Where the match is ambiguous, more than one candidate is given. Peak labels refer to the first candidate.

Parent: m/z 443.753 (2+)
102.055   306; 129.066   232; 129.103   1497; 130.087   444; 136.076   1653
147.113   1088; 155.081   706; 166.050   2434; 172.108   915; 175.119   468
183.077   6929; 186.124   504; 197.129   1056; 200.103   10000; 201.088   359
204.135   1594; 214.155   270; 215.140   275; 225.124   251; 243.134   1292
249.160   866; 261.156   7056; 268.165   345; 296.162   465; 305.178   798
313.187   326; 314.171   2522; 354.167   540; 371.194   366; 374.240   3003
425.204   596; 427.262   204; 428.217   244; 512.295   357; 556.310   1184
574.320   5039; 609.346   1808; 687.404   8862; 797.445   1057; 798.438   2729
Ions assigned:
- 147.11: y1
- 204.14: y2
- 261.16: y3
- 374.24: y4
- 574.32: y6
- 687.40: y7
- 200.10: b2
- 313.19: b3
- 129.10: y1-H2O
- 130.09: y1-NH3
- 186.12: y2-H2O
- 556.31: y6-H2O
- 798.44: y8-NH3
- 183.08: b2-NH3
- 296.16: b3-NH3
- 425.20: b4-NH3
- 172.11: a2
- 201.09: int. EA
- 215.14: int. IE-CO
- 225.12: int. IE-H2O
- 243.13: int. IE
- 314.17: int. IEA
- 371.19: int. QIE
- 102.06: Imm-E
Peptide: AQIEALGGK
Assignment confidence: firm
Chemical formula: C38H67N11O13
Monoisotopic mass: 885.4920 Da
Matched intensity: 82%
Bonds covered: 6 of 8
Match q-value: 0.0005
From protein: DNA ligase (ligA, O31498)
Species: Bacillus subtilis
Neutral mass: 885.491 Da
Residues whose order the peaks leave open: A1-Q2, E4-A5

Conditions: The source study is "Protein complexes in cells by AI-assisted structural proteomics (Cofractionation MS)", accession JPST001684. The sample was sourced from Bacillus subtilis subsp. subtilis str. 168. Experimental condition: strain: 168. The digesting enzyme was trypsin. Instrument used: Q Exactive.